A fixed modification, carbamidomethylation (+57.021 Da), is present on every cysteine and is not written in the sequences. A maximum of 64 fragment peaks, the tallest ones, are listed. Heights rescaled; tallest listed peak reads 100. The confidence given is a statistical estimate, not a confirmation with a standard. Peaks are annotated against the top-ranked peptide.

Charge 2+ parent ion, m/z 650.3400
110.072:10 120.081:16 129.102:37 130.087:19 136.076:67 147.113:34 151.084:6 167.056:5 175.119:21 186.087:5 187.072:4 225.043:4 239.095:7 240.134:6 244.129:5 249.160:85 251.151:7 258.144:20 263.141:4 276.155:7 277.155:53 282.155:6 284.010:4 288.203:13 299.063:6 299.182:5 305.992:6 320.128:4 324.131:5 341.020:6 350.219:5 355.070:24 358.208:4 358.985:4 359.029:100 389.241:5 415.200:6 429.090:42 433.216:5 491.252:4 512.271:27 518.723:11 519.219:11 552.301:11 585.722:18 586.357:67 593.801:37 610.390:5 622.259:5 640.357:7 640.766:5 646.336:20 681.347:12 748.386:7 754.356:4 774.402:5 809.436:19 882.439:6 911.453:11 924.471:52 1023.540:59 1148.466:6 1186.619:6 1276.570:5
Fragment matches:
147.113	y1 +K
276.155	y2 +E
389.241	y3 +L
552.301	y4 +Y
681.347	y5 +E
809.436	y6 +K
924.471	y7 +D
1023.540	y8 +V
512.271	y8^2
1186.619	y9 +Y
593.801	y9^2
277.155	b2 +LY
491.252	b4 +VD
748.386	b6 +KE
911.453	b7 +Y
129.102	y1-H2O
130.087	y1-NH3
258.144	y2-H2O
358.208	b3-H2O
249.160	a2
244.129	int. DK
263.141	int. YV
136.076	Imm-Y
Hits:
1) LYVDKEYLEK, 90%
Formula: C61H94N12O19
Mass error: -8.0 ppm
Matched intensity: 54%
Neutral mass: 1298.665 Da

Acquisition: Taxonomy: Homo sapiens. The fragments were produced by HCD.